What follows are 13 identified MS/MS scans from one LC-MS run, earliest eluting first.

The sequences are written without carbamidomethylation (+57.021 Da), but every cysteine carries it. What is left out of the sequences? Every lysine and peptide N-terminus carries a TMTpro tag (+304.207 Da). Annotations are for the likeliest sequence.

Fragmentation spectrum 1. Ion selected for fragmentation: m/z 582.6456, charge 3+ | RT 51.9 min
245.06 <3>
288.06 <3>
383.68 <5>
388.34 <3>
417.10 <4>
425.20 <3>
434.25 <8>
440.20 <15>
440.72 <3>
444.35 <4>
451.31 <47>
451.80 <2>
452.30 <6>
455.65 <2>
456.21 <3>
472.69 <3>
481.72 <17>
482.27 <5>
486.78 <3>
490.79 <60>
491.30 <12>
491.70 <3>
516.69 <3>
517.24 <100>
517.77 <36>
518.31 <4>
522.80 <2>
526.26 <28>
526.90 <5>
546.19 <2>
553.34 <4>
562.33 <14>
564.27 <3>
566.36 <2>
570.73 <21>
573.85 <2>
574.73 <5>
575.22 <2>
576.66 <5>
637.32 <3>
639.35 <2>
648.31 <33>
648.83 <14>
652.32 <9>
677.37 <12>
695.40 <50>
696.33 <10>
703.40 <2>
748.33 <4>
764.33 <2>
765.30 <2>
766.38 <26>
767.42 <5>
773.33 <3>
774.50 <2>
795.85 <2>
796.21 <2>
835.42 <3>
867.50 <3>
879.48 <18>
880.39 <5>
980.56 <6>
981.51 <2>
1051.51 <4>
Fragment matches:
y1 +K 451.31
y3 +DE 695.40
y5 +TA 867.50
y5++ 434.25
b2 +TC 566.36
b3 +A 637.32
b5 +EL 879.48
b5++ 440.20
b7 +TA 1051.51
b7++ 526.26
b9++ +DE 648.31
y2-H2O 562.33
y3-H2O 677.37
b7-H2O++ 517.24
b6-H2O++ or y6-H2O++ 481.72
y6++ or b6++ 490.79
b4 or y4 766.38
y3 isotope 696.33
b5 isotope 880.39
ID: TCAELTADEK (confidence 99%)
Modified residues: only the fixed ones
Monoisotopic mass: 1744.9162 Da
Precursor mass error: -0.7 ppm
Stretches of unproven order: T1-C2, E4-L5, T6-A7, D8-E9

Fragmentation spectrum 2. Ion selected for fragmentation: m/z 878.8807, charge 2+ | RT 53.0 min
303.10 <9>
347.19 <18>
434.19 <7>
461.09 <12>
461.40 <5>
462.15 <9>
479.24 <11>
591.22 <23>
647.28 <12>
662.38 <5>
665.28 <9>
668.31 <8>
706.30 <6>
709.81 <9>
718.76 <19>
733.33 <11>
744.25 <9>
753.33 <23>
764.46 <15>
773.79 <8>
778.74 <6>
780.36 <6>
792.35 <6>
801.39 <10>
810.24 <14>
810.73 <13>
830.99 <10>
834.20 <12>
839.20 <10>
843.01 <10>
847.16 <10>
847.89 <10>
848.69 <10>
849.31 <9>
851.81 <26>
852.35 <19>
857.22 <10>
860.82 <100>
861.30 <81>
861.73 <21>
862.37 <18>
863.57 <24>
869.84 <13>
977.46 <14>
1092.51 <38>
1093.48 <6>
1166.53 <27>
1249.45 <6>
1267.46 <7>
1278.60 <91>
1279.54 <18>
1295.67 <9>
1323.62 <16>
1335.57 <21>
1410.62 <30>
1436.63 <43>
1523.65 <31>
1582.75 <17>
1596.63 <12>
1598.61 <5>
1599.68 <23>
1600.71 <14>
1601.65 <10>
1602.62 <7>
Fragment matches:
y5 479.24
y6 +W 665.28
y7 +D 780.36
y12 1267.46
b4 662.38
b5 +A 733.33
b7 +ED 977.46
b8 +D 1092.51
b9 +W 1278.60
b10 +G 1335.57
b11 +T 1436.63
b12 +S 1523.65
y3-H2O 303.10
y5-H2O 461.40
y6-H2O 647.28
y12-H2O 1249.45
precursor-H2O++ 869.84
b8 isotope 1093.48
b9 isotope 1279.54
ID: GQGDAEDDWGTSNT (confidence 99%)
Modified residues: only the fixed ones
Monoisotopic mass: 1755.7508 Da
Precursor mass error: -2.3 ppm
Stretches of unproven order: G1-Q2, G3-D4, E6-D7, N13-T14

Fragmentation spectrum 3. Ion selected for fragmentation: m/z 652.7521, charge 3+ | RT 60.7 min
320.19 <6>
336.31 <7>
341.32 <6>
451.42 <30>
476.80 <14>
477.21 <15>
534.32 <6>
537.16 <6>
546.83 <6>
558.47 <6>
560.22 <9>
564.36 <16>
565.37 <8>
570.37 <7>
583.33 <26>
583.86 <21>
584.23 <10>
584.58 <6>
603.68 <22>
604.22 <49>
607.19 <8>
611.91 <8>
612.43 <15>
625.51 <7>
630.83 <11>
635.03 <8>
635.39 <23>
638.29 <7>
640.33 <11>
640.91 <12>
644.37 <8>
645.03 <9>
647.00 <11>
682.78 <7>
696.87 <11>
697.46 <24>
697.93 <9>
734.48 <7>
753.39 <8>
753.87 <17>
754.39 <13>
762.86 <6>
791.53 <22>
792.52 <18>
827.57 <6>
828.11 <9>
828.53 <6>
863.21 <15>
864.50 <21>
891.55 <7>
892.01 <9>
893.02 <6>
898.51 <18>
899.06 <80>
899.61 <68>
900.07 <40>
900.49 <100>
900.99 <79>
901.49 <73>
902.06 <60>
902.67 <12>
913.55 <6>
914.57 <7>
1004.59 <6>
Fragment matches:
y1 +K 451.42
y2 +L 564.36
y4 +GL 734.48
y5 +G 791.53
y8 +GGV 1004.59
b3++ +KSQ 476.80
b6++ +GGV 583.33
b7++ +G 611.91
b8++ +G 640.33
b9++ +L 696.87
b10++ +L 753.87
precursor-H2O+++ 647.00
y2 isotope 565.37
ID: KSQGGVGGLLK (confidence 90%)
Modified residues: only the fixed ones
Monoisotopic mass: 1955.2349 Da
Precursor mass error: -0.2 ppm
Stretches of unproven order: K1-Q3, G4-V6

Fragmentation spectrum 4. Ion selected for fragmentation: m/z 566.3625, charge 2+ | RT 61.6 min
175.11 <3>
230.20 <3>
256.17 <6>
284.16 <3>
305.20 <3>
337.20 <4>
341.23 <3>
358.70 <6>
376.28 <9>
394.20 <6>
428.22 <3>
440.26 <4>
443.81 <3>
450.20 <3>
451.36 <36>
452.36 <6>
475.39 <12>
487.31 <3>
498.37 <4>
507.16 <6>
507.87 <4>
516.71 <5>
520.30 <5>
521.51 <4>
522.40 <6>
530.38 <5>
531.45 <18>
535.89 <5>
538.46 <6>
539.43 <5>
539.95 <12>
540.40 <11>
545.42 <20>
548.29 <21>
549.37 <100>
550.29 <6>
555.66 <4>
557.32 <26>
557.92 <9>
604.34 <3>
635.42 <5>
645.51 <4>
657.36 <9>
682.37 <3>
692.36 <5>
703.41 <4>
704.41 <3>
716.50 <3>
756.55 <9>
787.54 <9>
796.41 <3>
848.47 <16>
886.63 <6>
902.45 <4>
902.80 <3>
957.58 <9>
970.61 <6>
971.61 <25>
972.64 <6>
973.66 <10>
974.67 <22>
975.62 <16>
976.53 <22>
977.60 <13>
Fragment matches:
y1 +R 175.11
y5 487.31
y7 +GL 657.36
y8 +V 756.55
b1 +A 376.28
b2 +V 475.39
b4 +GL 645.51
b5 +A 716.50
b6 +A 787.54
b7 +V 886.63
b8 +A 957.58
precursor-H2O++ 557.32
ID: AVGLAAVAR (confidence 90%)
Modified residues: only the fixed ones
Monoisotopic mass: 1130.7096 Da
Precursor mass error: +0.7 ppm
Stretches of unproven order: G3-L4

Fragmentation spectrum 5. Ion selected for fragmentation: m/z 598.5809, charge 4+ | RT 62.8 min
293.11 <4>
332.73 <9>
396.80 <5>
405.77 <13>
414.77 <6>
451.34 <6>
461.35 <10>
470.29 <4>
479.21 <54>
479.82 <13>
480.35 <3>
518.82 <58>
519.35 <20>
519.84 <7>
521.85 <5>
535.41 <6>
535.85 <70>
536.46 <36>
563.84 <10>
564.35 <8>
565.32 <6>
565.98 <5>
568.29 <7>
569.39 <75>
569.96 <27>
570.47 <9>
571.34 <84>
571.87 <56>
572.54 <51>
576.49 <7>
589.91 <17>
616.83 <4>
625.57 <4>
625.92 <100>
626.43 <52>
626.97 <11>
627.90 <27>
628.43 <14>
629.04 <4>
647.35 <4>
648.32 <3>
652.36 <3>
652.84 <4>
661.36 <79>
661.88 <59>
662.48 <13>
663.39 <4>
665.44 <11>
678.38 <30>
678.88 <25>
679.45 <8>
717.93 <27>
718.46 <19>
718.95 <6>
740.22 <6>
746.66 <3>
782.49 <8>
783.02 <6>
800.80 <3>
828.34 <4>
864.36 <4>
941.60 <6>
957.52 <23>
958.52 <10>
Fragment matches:
y3++ +GKR 332.73
y4++ +Q 396.80
y5++ +E 461.35
y6++ +D 518.82
y7++ +T 569.39
y8++ +I 625.92
y9++ +A 661.36
y10++ +I 717.93
y11++ +E 782.49
b3 +STA 564.35
b4 +T 665.44
b5 +Y 828.34
b6 +E 957.52
b8++ +IA 571.34
b9++ +I 627.90
b10++ +T 678.38
a3 536.46
y10+++ or b6++ 479.21
b6 isotope 958.52
ID: STATYEIAITDEQGKR (confidence 99%)
Modified residues: only the fixed ones
Monoisotopic mass: 2390.2938 Da
Precursor mass error: +0.3 ppm
Stretches of unproven order: S1-A3, G14-R16

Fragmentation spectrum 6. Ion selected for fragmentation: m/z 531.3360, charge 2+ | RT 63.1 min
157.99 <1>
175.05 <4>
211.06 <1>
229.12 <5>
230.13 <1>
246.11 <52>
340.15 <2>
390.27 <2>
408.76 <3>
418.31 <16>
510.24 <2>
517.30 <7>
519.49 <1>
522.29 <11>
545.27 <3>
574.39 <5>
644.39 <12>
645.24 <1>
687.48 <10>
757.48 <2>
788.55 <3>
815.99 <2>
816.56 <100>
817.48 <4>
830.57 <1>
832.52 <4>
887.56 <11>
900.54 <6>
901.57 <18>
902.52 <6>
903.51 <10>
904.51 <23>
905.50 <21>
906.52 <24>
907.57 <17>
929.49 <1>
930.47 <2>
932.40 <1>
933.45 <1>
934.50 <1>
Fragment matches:
y1 +R 175.05
y2 +A 246.11
y5 +GLE 545.27
y6 +V 644.39
b1 +I 418.31
b2 +V 517.30
b3 +G 574.39
b4 +L 687.48
b5 +E 816.56
b6 +A 887.56
y2-NH3 229.12
a1 390.27
a5 788.55
precursor-H2O++ 522.29
y6 isotope 645.24
b5 isotope 817.48
ID: IVGLEAR (confidence 99%)
Modified residues: only the fixed ones
Monoisotopic mass: 1060.6565 Da
Precursor mass error: +0.9 ppm
Stretches of unproven order: none

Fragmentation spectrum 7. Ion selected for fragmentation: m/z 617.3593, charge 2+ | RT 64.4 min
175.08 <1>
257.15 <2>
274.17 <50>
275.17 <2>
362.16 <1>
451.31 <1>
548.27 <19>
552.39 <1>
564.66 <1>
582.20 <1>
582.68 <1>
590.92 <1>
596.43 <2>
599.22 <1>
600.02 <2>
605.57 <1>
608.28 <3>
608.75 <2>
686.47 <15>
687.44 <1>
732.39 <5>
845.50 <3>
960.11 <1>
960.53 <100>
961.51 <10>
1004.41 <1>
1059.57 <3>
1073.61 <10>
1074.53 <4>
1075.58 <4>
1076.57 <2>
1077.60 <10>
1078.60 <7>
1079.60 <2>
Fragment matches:
y1 +R 175.08
y2 +V 274.17
y6 686.47
b3 +GAD 548.27
b5 +AL 732.39
b6 +I 845.50
b7 +D 960.53
b8 +V 1059.57
precursor-H2O++ 608.28
y6 isotope 687.44
b7 isotope 961.51
ID: GADALIDVR (confidence 99%)
Modified residues: only the fixed ones
Monoisotopic mass: 1232.7049 Da
Precursor mass error: -0.7 ppm
Stretches of unproven order: G1-D3, A4-L5

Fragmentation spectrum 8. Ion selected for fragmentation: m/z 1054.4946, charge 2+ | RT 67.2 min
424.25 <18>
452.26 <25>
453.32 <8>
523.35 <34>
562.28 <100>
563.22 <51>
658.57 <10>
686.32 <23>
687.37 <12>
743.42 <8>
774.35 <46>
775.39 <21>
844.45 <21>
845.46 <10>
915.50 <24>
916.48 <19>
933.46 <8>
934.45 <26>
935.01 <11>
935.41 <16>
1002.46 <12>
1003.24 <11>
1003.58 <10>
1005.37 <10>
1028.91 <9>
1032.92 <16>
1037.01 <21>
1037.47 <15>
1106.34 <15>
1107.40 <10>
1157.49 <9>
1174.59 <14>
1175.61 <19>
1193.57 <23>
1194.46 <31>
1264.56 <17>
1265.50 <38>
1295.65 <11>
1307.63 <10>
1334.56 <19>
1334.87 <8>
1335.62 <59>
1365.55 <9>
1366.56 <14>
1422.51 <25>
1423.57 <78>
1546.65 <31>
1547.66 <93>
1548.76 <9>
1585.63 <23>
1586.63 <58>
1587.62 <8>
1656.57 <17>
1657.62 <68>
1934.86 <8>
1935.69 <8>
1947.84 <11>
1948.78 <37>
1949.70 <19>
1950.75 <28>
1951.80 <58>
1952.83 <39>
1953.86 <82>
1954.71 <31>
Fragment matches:
y5 562.28
y7 +PD 774.35
y8 +C 934.45
y9 +A 1005.37
y10 +T 1106.34
y11 +S 1193.57
y12 +A 1264.56
y13 +T 1365.55
y14 +G 1422.51
y15 +Y 1585.63
y16 +A 1656.57
b1 +F 452.26
b2 +A 523.35
b3 +Y 686.32
b4 +G 743.42
b5 +T 844.45
b6 +A 915.50
b7 +S 1002.46
b9 +TA 1174.59
b10 +C 1334.56
b12 +PD 1546.65
a1 424.25
b1 isotope 453.32
b3 isotope 687.37
y7 isotope 775.39
b5 isotope 845.46
y10 isotope 1107.40
ID: FAYGTASTACPDSGGWR (confidence 99%)
Modified residues: only the fixed ones
Monoisotopic mass: 2106.9754 Da
Precursor mass error: -0.3 ppm
Stretches of unproven order: P11-D12, S13-R17

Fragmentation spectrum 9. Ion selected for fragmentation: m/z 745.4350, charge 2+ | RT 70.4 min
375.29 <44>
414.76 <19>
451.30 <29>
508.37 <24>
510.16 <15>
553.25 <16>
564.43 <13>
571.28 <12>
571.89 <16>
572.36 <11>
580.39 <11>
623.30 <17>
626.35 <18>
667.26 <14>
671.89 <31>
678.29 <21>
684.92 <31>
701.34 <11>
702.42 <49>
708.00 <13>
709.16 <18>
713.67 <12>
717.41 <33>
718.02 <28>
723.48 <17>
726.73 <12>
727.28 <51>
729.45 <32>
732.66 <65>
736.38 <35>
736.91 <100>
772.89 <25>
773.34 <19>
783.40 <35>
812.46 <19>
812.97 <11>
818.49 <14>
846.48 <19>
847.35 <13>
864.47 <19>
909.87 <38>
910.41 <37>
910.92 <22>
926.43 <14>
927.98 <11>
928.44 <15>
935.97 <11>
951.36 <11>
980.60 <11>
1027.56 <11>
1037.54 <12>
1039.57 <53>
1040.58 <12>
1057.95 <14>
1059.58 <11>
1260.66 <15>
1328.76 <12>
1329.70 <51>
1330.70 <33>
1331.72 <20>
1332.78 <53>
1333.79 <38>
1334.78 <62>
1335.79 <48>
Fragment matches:
y1 +K 451.30
y2 +L 564.43
y3 +N 678.29
y4 +W 864.47
y5 +Y 1027.56
b3 +GTY 626.35
b4 +W 812.46
b5 +N 926.43
b6 +L 1039.57
precursor-H2O++ 736.38
b6 isotope 1040.58
ID: GTYWNLK (confidence 99%)
Modified residues: only the fixed ones
Monoisotopic mass: 1488.8586 Da
Precursor mass error: -2.1 ppm
Stretches of unproven order: G1-T2

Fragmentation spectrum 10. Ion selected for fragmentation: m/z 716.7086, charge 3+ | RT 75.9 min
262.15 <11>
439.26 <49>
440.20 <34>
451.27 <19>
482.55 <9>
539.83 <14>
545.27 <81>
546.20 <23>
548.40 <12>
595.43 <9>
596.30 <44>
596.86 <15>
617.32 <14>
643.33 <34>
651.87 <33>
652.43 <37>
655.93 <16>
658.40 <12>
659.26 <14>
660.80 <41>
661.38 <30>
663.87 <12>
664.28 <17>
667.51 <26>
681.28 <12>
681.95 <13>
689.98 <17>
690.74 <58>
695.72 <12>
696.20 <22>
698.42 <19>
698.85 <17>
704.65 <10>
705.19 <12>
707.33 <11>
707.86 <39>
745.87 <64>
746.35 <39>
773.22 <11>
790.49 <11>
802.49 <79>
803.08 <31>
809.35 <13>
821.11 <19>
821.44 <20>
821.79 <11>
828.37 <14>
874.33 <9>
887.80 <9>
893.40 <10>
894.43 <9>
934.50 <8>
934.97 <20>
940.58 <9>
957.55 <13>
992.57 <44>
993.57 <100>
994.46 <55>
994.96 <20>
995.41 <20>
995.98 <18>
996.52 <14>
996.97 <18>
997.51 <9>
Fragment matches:
y2 +SR 262.15
y5 +PAD 545.27
y6 +L 658.40
y8 +LG 828.37
y9 +E 957.55
b6 893.40
b9++ +ANL 596.30
b10++ +E 660.80
b12++ +LG 745.87
b13++ +L 802.49
b10-H2O++ 651.87
y5 isotope 546.20
ID: GSDTLDANLELGLPADSR (confidence 90%)
Modified residues: only the fixed ones
Monoisotopic mass: 2147.1031 Da
Precursor mass error: +0.4 ppm
Stretches of unproven order: G1-D6, A7-L9, L11-G12, P14-D16, S17-R18

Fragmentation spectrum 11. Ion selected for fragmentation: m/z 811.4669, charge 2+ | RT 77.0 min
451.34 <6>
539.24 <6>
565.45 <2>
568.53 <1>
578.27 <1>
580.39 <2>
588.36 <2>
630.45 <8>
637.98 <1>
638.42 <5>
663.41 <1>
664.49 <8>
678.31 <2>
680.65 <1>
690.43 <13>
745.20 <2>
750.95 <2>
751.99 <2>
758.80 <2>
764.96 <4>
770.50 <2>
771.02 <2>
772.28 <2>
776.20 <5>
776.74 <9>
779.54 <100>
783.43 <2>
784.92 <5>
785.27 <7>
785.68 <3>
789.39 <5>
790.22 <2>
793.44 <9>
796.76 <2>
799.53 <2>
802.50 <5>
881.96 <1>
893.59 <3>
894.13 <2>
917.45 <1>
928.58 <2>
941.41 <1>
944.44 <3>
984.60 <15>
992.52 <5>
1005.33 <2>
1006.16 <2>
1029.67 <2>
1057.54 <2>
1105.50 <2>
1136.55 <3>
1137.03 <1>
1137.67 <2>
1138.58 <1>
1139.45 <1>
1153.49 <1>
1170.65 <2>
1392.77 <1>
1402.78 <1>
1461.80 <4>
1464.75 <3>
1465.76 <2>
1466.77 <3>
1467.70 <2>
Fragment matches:
y5 630.45
y8 +QAD 944.44
y10 +LI 1170.65
b3 +M(ox)LI 678.31
b6 +QAD 992.52
y7-NH3 799.53
b4-NH3 789.39
precursor-H2O++ 802.50
b4-NH3 isotope 790.22
ID: M(ox)LIQADLTQLR (confidence 90%)
Modified residues: oxidation on M1
Monoisotopic mass: 1620.9194 Da
Precursor mass error: -0.1 ppm
Stretches of unproven order: Q4-D6, L7-R11

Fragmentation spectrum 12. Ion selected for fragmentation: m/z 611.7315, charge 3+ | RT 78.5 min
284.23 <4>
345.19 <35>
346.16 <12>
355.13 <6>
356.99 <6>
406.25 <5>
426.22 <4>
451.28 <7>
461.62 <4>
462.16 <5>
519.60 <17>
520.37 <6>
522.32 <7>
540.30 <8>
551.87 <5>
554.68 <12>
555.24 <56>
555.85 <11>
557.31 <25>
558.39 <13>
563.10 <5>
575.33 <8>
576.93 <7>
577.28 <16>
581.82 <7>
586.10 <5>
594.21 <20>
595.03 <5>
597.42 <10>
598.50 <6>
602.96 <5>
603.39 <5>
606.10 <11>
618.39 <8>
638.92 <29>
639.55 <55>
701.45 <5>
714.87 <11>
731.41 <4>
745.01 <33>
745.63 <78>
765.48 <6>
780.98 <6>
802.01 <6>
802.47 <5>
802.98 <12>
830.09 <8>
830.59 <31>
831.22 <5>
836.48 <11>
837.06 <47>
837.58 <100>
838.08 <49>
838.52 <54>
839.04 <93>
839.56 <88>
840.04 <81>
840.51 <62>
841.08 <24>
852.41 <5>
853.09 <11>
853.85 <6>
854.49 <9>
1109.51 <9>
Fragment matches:
y3 +AVR 345.19
y5 +PD 557.31
y7++ +LK 551.87
y10++ +LVL 714.87
b1 +T 406.25
b2 +L 519.60
b3 +V 618.39
b4 +L 731.41
b6++ +LK 638.92
b8++ +PD 745.01
b10++ +AV 830.09
y5-NH3 540.30
precursor-H2O+++ 606.10
ID: TLVLLKPDAVR (confidence 90%)
Modified residues: only the fixed ones
Monoisotopic mass: 1832.1744 Da
Precursor mass error: -1.0 ppm
Stretches of unproven order: L5-K6, P7-D8, A9-V10

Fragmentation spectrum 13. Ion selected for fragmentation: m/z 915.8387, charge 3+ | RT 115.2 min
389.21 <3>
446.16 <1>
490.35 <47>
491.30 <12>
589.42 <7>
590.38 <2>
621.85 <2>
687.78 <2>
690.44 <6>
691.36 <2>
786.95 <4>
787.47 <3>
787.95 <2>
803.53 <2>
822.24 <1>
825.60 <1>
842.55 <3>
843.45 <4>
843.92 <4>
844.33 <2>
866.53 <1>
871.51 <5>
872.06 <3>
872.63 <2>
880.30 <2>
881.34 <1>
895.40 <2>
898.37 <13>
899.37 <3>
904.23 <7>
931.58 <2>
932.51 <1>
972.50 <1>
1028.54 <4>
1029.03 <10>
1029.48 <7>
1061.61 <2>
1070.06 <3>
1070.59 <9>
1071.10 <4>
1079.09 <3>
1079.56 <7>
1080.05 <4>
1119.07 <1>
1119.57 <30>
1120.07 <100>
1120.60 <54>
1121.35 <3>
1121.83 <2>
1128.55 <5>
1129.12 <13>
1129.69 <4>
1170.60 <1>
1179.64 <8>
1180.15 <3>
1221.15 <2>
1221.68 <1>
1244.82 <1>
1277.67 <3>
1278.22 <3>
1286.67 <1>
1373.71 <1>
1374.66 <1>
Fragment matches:
y3 +TLR 389.21
y4 +T 490.35
y5 +V 589.42
y6 +T 690.44
y16++ 904.23
b12++ 786.95
b13++ +I 843.45
b16++ +EQL 1029.03
b17++ +T 1079.09
b18++ +V 1128.55
b17-H2O++ 1070.06
b18-H2O++ 1120.07
y4 isotope 491.30
y5 isotope 590.38
y6 isotope 691.36
ID: AATYEVASYIQAIEQLTVTTLR (confidence 90%)
Modified residues: only the fixed ones
Monoisotopic mass: 2744.4921 Da
Precursor mass error: +0.8 ppm
Stretches of unproven order: A1-V6, A7-A12, E14-L16, T20-R22

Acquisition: The sample was prepared from Streptomyces formicae. Sample details: material: whole-cell biomass; medium: SFM agar; time: 5 days growth. Proteolysis was carried out with trypsin. Instrument and fragmentation method: Orbitrap Eclipse, CID. Expect fragment mass errors of up to 0.5 m/z.